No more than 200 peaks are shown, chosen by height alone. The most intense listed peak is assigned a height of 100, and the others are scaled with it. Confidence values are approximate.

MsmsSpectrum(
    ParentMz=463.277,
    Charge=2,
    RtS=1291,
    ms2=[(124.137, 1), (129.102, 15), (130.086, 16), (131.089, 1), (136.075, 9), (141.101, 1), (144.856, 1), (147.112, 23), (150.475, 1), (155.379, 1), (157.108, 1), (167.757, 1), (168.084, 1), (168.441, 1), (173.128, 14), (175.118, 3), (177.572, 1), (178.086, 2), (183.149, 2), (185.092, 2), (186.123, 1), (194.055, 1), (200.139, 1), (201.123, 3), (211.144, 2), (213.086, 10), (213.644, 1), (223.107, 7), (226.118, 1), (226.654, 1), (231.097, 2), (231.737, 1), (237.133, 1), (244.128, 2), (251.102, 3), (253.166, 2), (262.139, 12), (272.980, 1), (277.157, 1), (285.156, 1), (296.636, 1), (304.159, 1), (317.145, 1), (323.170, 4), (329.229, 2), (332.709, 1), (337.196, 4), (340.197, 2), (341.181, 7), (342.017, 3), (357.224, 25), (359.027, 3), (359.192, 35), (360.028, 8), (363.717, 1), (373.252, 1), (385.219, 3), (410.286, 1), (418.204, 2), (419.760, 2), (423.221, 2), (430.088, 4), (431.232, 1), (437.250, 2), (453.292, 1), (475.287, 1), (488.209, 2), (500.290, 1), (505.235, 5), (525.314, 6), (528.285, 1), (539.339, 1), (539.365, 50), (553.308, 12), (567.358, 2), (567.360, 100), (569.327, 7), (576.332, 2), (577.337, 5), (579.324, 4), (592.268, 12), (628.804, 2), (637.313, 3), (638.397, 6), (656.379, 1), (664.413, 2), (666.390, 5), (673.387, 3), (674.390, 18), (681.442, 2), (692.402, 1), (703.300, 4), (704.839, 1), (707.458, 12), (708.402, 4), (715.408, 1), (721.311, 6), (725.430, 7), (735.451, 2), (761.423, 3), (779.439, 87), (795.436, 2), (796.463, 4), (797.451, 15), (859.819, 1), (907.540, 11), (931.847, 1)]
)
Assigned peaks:
y1	147.112
y2	262.139
y3	359.192
y5	569.327
y6	725.430
y7^2	419.760
b2	201.123
b3	357.224
b5	567.360
b6	664.413
b6^2	332.709
b7	779.439
y1-H2O	129.102
y1-NH3	130.086
y2-H2O	244.128
y3-H2O	341.181
y6-NH3	708.402
b3-NH3	340.197
b4-NH3	437.250
b7-H2O	761.423
a2	173.128
a3	329.229
a5	539.365
internal PL-CO	183.149
internal PD-CO	185.092
internal PL	211.144
internal PD	213.086
internal PLPD	423.221
y1-NH3 isotope	131.089
Peptide: SLRPLPDK
P(correct): 99%
Modifications: none | Intensity explained: 65% | Backbone bonds with an ion: 6 of 7 | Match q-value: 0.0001 | Measured neutral mass: 924.539 Da | Stretches of unproven order: P4-L5

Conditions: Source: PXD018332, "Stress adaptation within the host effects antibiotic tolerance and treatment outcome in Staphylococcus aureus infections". Organism(s): Staphylococcus aureus. Insoluble protein fraction digested with trypsin by microwave-assisted digestion (60°C, 30 min), dried, dissolved in 0.1% formic acid; nanoAcquity UPLC coupled to Q Exactive, HCD fragmentation. The digestion used trypsin. The experiment used Q Exactive as its mass spectrometer.